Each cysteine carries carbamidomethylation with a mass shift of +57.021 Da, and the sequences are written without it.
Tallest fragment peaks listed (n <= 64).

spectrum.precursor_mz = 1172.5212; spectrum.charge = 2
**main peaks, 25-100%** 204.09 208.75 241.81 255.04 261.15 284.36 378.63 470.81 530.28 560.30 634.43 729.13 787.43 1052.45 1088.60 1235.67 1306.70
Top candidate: DQGSCGSCWAFSTIGAVEGINK, probability 90%
Modifications: only the fixed ones; Chemical formula: C98H150N28O35S2; Calculated monoisotopic mass: 2343.0260 Da; Mass error: +0.8 ppm; Explained intensity: 47%; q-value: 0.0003; Neutral mass: 2343.028 Da; Stretches of unproven order: D1-W9, S12-I14, G15-V17, E18-I20, N21-K22
Fragment matches:
y2 261.15
y5 560.30
y8 787.43
y11 1088.60
y12 1235.67
y13 1306.70

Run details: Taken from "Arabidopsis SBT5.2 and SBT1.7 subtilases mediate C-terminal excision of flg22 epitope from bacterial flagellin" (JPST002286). Sample conditions: organism: Arabidopsis thaliana; strain: Columbia; material: native 2D gel piece of submerged culture medium; genotype: wild type; medium: B5 liquid medium with 1% sucrose; extract: in-gel Lys-C/trypsin digest. Digestion was done with trypsin. Fragmentation: HCD; instrument: Q Exactive.